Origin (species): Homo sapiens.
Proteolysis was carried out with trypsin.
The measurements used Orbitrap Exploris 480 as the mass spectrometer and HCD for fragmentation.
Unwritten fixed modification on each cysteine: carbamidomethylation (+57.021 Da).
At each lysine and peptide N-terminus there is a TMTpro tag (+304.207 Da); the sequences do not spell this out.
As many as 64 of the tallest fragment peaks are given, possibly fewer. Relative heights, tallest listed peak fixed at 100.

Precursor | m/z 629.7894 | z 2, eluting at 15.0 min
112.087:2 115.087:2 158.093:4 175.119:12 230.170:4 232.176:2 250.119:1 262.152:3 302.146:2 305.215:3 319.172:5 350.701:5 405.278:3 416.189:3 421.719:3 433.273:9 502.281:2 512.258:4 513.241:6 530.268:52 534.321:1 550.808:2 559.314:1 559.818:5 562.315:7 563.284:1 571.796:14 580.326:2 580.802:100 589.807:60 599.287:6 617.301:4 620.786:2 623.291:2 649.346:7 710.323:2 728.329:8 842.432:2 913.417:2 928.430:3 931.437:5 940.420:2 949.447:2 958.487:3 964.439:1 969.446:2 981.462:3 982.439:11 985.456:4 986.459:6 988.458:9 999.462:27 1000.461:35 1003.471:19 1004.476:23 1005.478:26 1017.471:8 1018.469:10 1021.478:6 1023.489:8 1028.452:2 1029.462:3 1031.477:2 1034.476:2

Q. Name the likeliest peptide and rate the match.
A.
* QES(+79.97)PNGSR | almost certain

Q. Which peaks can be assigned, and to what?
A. 112.087 = imm(R-NH3) | 158.093 = y1-NH3 | 175.119 = y1 | 262.152 = y2 | 302.146 = y3-NH3 | 305.215 = cleaved tag | 319.172 = y3 | 405.278 = a1 | 416.189 = y4-NH3 | 433.273 = b1 | 512.258 = y5-H2O | 513.241 = y5-NH3 | 530.268 = y5 | 534.321 = a2 | 562.315 = b2 | 580.802 = prec-H3PO4 2+ | 599.287 = y6-H3PO4 | 620.786 = prec-H2O 2+ | 728.329 = y7-H3PO4 | 842.432 = b5-H3PO4

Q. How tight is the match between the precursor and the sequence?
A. Since the calculated m/z is 629.7910, the error works out to -2.6 ppm.

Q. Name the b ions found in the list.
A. b1 and b2.

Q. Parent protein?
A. Kinesin-like protein KIF23 (KIF23, Q02241), residues 900 to 907.

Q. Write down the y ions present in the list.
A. y1, y2, y3 and y5.